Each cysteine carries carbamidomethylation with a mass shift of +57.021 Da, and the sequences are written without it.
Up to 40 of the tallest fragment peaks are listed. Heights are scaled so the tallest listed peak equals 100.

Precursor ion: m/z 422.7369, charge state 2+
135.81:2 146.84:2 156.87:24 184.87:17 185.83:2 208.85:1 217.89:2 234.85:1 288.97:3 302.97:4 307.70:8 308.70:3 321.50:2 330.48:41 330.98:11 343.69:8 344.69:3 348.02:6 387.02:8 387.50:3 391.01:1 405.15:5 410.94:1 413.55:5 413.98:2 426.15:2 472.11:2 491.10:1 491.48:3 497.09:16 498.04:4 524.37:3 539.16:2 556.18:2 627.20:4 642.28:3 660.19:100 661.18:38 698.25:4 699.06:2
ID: AIYAHAAK
Certainty: 99%
Elemental formula: C39H61N11O10
Theoretical neutral mass: 843.4603 Da
Precursor error: -1.2 ppm
Matched intensity: 76%
Cleavages seen: 6 of 7
Stretches of unproven order: A1-I2
Explained peaks: {"a2": 156.87, "b2": 184.87, "y3": 288.97, "y6(2+)": 330.48, "b3": 348.02, "precursor-H2O(2+)": 413.55, "y4": 426.15, "y5": 497.09, "y5 iso1": 498.04, "b5": 556.18, "b6": 627.20, "y6": 660.19, "y6 iso1": 661.18, "b7": 698.25, "b7 iso1": 699.06}

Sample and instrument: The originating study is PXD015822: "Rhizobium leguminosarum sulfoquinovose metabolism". Source organism: Rhizobium cf. leguminosarum. Conditions of this sample: material: whole cell lysate; treatment: sulfoquinovose. Enzyme: trypsin. Instrument: LTQ Orbitrap Elite, CID. Fragment m/z values are accurate only to about 0.5.